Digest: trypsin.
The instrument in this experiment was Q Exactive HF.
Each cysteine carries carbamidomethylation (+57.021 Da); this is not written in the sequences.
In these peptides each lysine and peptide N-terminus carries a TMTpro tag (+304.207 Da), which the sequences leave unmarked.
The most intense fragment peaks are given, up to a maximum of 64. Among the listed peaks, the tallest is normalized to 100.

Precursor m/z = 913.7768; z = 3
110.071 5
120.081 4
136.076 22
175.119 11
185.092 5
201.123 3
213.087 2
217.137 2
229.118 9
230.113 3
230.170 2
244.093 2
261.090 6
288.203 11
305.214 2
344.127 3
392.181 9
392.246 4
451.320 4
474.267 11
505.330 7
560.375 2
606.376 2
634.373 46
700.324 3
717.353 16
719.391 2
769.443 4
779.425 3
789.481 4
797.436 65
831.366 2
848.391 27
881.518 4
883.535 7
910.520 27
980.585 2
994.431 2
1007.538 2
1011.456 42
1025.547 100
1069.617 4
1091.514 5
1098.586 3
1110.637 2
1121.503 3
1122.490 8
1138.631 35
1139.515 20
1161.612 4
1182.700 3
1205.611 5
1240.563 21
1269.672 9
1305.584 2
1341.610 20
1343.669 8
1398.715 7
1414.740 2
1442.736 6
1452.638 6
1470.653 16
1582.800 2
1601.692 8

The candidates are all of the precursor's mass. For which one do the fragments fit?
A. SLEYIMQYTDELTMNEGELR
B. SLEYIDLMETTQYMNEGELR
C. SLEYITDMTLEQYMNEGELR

Choice B (SLEYIDLMETTQYMNEGELR). b and y ions matched to peaks: 10 for A, 20 for B and 12 for C.

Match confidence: almost certain
Fragment annotation: imm(Y) (136.08), y1 (175.12), int. ID-28 (201.12), int. ID (229.12), int. TQ (230.11), int. NE (244.09), int. ME (261.09), y2 (288.20), cleaved tag (305.21), int. YID (392.18), b1 (392.25), y4 (474.27), b2 (505.33), a3 (606.38), b3 (634.37), y6-17 (700.32), y6 (717.35), a4 (769.44), b4-18 (779.43), b4 (797.44), y7-17 (831.37), y7 (848.39), b5 (910.52), y8-17 (994.43), b6-18 (1007.54), y8 (1011.46), b6 (1025.55), a7 (1110.64), y9-18 (1121.50), y9-17 (1122.49), b7 (1138.63), y9 (1139.52), y10 (1240.56), b8 (1269.67), y11 (1341.61), b9 (1398.72), y12-18 (1452.64), y12 (1470.65), b11-18 (1582.80), y13 (1601.69)